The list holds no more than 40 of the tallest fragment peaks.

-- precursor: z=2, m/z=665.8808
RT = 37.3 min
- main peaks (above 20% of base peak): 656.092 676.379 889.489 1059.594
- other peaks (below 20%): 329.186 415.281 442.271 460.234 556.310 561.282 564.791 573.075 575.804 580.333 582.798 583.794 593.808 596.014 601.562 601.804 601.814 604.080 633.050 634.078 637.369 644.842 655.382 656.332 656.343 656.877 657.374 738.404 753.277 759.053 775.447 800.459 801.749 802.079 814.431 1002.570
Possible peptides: {"ATVGLNVPASVRF": 0.90}
PTMs: none | Theoretical neutral mass: 1329.7405 Da | Taxon: Mus musculus | Order taken from the database: A1-V3, P8-F13
Peak labels:
b4 329.19
b5 442.27
b6 556.31
b7-H2O 637.37
b7 655.38
precursor-H2O^2 656.88
precursor-NH3^2 657.37
y6 676.38
y7 775.45
y8 889.49
y9 1002.57
y10 1059.59

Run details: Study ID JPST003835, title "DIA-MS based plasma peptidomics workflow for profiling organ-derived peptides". Source organism: Mus musculus. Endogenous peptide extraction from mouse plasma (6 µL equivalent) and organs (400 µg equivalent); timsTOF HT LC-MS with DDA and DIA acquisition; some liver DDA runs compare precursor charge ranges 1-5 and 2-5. Recorded for this sample: material: liver; extract: endogenous peptide extract. Enzyme field: none; sample not digested. Acquired on timsTOF HT.